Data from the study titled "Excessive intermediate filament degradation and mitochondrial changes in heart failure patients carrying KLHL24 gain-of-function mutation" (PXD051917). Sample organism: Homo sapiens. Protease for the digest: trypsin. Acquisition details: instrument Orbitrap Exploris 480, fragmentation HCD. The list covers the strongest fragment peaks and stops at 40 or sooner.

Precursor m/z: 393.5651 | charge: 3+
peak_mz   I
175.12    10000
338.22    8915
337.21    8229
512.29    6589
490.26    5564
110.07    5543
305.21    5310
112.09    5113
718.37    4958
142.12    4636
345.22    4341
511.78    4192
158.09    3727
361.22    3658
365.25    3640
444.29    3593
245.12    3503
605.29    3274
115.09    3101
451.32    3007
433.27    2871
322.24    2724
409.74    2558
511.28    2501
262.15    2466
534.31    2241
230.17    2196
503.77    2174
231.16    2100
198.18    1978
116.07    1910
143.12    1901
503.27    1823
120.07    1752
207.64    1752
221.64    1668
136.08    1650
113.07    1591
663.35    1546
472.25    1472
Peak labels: 112.09 immonium R-NH3; 158.09 y1-NH3+; 175.12 y1+; 231.16 b1++; 245.12 y2-NH3+; 262.15 y2+; 305.21 intact tag; 345.22 b3++; 361.22 y3+; 409.74 b4++; 472.25 y4-H2O+; 490.26 y4+; 605.29 y5+; 718.37 y6+
Proposed peptides:
* [TMTpro]-RLDEVSR: very high
PTMs: a TMTpro tag on the N-terminus; Calculated mass: 1177.6740 Da; Matched intensity: 41%; Backbone bonds with an ion: 6 of 6; Organism: Homo sapiens; Observed mass: 1177.673 Da; Order not shown by the fragments: none